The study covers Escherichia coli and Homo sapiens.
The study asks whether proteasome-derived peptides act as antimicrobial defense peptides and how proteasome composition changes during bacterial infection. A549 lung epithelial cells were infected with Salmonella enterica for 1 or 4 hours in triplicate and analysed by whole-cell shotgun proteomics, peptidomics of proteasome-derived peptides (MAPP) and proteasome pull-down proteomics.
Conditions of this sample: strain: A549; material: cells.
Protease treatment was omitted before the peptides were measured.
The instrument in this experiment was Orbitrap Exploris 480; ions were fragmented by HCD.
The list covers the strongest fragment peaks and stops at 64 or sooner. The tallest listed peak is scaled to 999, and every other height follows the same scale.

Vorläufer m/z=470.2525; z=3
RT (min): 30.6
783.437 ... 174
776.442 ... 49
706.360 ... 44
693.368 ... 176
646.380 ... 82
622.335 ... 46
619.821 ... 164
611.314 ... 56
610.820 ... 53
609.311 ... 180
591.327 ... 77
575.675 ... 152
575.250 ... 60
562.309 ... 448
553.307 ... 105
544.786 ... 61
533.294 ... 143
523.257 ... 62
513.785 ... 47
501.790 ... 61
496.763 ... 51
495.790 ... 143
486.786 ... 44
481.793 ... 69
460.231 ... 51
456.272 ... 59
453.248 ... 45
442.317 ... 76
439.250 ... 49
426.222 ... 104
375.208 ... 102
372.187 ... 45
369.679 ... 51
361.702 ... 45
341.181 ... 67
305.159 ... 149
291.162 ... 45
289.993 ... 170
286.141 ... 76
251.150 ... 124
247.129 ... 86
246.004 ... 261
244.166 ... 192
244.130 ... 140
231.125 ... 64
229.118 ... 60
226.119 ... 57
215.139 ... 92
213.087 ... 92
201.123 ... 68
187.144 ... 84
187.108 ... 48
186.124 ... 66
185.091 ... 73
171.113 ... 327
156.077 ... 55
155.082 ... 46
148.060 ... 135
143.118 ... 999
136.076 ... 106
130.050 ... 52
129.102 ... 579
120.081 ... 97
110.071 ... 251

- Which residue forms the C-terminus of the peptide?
  It is aspartate (D).

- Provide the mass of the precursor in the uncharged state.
  1407.736 Da = 3 × (m/z − 1.00728).

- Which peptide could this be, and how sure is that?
  GLDPDKHLGKTLD, 0.99

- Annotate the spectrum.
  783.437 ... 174 y7
776.442 ... 49 unknown
706.360 ... 44 unknown
693.368 ... 176 unknown
646.380 ... 82 y6
622.335 ... 46 unknown
619.821 ... 164 y11^2+
611.314 ... 56 y11-NH3^2+
610.820 ... 53 y11-H2O^2+
609.311 ... 180 unknown
591.327 ... 77 internal-PDKHL
575.675 ... 152 unknown
575.250 ... 60 unknown
562.309 ... 448 y10^2+
553.307 ... 105 y10-H2O^2+
544.786 ... 61 unknown
533.294 ... 143 y5
523.257 ... 62 unknown
513.785 ... 47 y9^2+
501.790 ... 61 unknown
496.763 ... 51 unknown
495.790 ... 143 unknown
486.786 ... 44 unknown
481.793 ... 69 unknown
460.231 ... 51 unknown
456.272 ... 59 y8^2+
453.248 ... 45 unknown
442.317 ... 76 unknown
439.250 ... 49 unknown
426.222 ... 104 unknown
375.208 ... 102 y10^3+
372.187 ... 45 unknown
369.679 ... 51 unknown
361.702 ... 45 unknown
341.181 ... 67 internal-PDK
305.159 ... 149 unknown
291.162 ... 45 unknown
289.993 ... 170 unknown
286.141 ... 76 b3
251.150 ... 124 unknown
247.129 ... 86 y2
246.004 ... 261 unknown
244.166 ... 192 unknown
244.130 ... 140 unknown
231.125 ... 64 unknown
229.118 ... 60 y2-H2O
226.119 ... 57 unknown
215.139 ... 92 unknown
213.087 ... 92 unknown
201.123 ... 68 unknown
187.144 ... 84 unknown
187.108 ... 48 unknown
186.124 ... 66 unknown
185.091 ... 73 unknown
171.113 ... 327 b2
156.077 ... 55 unknown
155.082 ... 46 unknown
148.060 ... 135 unknown
143.118 ... 999 a2
136.076 ... 106 unknown
130.050 ... 52 unknown
129.102 ... 579 unknown
120.081 ... 97 unknown
110.071 ... 251 imm H